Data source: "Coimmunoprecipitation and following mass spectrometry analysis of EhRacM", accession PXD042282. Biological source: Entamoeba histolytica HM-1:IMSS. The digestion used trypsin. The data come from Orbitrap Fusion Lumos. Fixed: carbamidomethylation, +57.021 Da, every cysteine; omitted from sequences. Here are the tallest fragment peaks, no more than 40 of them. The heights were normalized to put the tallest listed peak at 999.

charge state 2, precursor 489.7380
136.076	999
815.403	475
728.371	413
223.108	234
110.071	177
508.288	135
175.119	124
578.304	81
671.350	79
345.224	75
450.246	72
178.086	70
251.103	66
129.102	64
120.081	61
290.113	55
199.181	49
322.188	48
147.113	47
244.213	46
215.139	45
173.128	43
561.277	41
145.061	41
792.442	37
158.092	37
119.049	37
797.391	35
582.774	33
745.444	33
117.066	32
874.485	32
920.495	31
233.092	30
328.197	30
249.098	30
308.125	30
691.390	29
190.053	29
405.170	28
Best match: YSGYYGIR [almost certain, 99%]
Modifications: none
Calculated monoisotopic mass: 977.4607 Da
Error: +0.8 ppm
Matched intensity: 71%
Cleavages seen: 6 of 7
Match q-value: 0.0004
Organism: Entamoeba histolytica
Observed mass: 977.461 Da
Fragment ions: 136.08 = imm Y; 815.40 = y7; 728.37 = y6; 223.11 = a2; 508.29 = y4; 175.12 = y1; 671.35 = y5; 345.22 = y3; 251.10 = b2; 290.11 = b3-H2O; 145.06 = int(SG); 158.09 = y1-NH3; 797.39 = y7-H2O; 117.07 = int(SG-CO); 233.09 = b2-H2O; 328.20 = y3-NH3; 308.13 = b3